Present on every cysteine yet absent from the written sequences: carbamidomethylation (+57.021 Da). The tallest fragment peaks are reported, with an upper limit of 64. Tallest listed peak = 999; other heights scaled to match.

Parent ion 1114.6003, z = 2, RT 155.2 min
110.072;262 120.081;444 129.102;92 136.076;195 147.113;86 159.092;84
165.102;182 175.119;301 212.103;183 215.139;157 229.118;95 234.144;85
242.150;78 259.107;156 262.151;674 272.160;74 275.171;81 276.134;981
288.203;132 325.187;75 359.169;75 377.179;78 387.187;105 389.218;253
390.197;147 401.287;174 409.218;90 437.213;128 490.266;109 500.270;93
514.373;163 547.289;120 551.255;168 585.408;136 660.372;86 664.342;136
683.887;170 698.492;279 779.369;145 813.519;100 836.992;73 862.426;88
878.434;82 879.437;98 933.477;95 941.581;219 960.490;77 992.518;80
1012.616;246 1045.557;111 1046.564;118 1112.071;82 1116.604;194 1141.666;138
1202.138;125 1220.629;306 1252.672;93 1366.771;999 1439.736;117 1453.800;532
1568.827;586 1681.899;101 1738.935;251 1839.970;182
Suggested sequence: FQITGLDSPQEAQDLALLLR
Assignment confidence: confident, 99%
Not ruled out: none
Modifications: none | Molecular formula: C99H162N26O32 | Explained intensity: 61% | Bonds covered: 17 of 19 | Neutral mass: 2227.186 Da | Order not fixed by the main ion series: F1-Q2, P9-Q10
Fragment matches:
| m/z | ion |
|---|---|
| 1366.771 | y(12) |
| 276.134 | b(2) |
| 1568.827 | y(14) |
| 1453.800 | y(13) |
| 120.081 | immonium F |
| 175.119 | y(1) |
| 698.492 | y(6) |
| 389.218 | b(3) |
| 1738.935 | y(16) |
| 1012.616 | y(9) |
| 941.581 | y(8) |
| 1839.970 | y(17) |
| 401.287 | y(3) |
| 683.887 | y(12)²⁺ |
| 514.373 | y(4) |
| 215.139 | int. IT |
| 259.107 | b(2)-NH3 |
| 1141.666 | y(10) |
| 585.408 | y(5) |
| 288.203 | y(2) |
| 547.289 | b(5) |
| 490.266 | b(4) |
| 387.187 | int. TGLD |
| 1681.899 | y(15) |
| 813.519 | y(7) |
| 229.118 | int. LD |
| 862.426 | b(8) |
| 660.372 | b(6) |
| 242.150 | int. QI |
| 272.160 | int. ITG |

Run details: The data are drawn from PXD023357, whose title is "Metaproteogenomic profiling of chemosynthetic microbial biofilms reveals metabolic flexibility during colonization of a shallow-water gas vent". The sample: organism: microbial mat metagenome (Epsilon- and Gammaproteobacteria); material: filamentous microbial biofilm; setting: shallow-water marine gas vent, about 3 m depth; extract: total protein, Laemmli buffer and urea, in-gel trypsin digest; method: label-free nanoLC-MS/MS, C18, Q Exactive HF, data-dependent acquisition. Enzyme used for proteolysis: trypsin.